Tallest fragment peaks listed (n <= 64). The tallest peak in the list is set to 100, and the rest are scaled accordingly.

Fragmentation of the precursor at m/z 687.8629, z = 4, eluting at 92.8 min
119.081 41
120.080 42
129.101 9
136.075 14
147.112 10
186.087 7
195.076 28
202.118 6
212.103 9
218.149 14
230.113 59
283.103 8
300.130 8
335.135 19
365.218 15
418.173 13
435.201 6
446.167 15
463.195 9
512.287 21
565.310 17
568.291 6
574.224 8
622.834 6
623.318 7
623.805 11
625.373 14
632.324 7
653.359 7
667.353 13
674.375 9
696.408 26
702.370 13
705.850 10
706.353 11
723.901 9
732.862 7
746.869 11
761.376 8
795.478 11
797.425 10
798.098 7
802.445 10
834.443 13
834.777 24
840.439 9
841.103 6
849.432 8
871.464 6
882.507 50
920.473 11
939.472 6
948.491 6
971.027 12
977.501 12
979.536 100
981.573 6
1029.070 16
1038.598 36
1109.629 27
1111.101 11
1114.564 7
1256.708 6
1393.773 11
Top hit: TQQGNYVPVRPDHFAGVSVALFFAK, firm, 99%
Mass error: +1.5 ppm | Matched intensity: 63% | Backbone bonds with an ion: 16 of 24 | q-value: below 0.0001 | Species: Toxoplasma gondii | Neutral mass: 2747.422 Da | Residues the ladder does not order: T1-Q2, Q3-Y6, P8-D12
Interpreted peaks: 979.536 (y18^2+), 230.113 (b2), 882.507 (y8), 120.080 (imm. F), 1038.598 (y10), 1109.629 (y11), 696.408 (y6), 512.287 (y4), 335.135 (int(GNY)), 565.310 (int(PVRPD)), 1029.070 (y19^2+), 365.218 (y3), 136.075 (imm. Y), 218.149 (y2), 625.373 (y5), 702.370 (int(PVRPDH)), 971.027 (y18-17^2+), 795.478 (y7), 746.869 (b13^2+), 1393.773 (y13), 147.112 (y1), 212.103 (b2-18), 840.439 (y23^3+), 463.195 (int(QGNY)), 129.101 (y1-18), 300.130 (int(QGN)), 186.087 (int(QG)), 653.359 (y18^3+), 202.118 (a2), 981.573 (y9), 1256.708 (y12)

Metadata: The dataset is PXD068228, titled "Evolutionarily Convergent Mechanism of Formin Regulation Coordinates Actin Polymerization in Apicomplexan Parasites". Sample source (organism): Toxoplasma gondii ME49. Sample conditions: strain: ME49; extract: in-gel tryptic digest. The protein sample was treated with trypsin for digestion. Instrument for these spectra: Orbitrap Eclipse.